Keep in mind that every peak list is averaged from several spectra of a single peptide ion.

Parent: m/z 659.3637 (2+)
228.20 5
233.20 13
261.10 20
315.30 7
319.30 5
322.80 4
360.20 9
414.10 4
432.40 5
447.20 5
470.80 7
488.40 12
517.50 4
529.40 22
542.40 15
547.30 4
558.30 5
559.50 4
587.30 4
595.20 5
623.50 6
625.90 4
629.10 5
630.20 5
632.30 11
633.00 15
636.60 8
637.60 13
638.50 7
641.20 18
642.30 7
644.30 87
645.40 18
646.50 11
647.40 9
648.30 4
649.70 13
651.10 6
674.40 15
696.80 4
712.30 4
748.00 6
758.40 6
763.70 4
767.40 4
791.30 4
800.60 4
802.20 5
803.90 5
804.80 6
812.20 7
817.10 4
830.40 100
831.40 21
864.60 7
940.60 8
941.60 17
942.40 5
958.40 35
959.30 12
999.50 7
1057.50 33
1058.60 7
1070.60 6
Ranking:
* FLVQWPDLATK [confident]
Modifications: none
Theoretical neutral mass: 1316.7129 Da
Explained intensity: 58%
Bonds covered: 7 of 10
Protein match: UDP-N-acetylglucosamine transferase subunit alg14 (alg14, O14199)
Order not shown by the fragments: F1-L2, D7-L8, T10-K11
Fragment matches:
- a2, 233.20
- b2, 261.10
- y3, 319.30
- b3, 360.20
- b4, 488.40
- y9++, 529.40
- y5, 547.30
- y6, 644.30
- y6 M+1, 645.40
- b5, 674.40
- y7, 830.40
- y7 M+1, 831.40
- y8, 958.40
- y8 M+1, 959.30
- b8, 999.50
- y9, 1057.50
- y9 M+1, 1058.60
- b9, 1070.60

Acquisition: The analysed material came from Schizosaccharomyces pombe. Precursors were fragmented using CID. Low-resolution MS/MS; allow 0.5 m/z on fragment masses.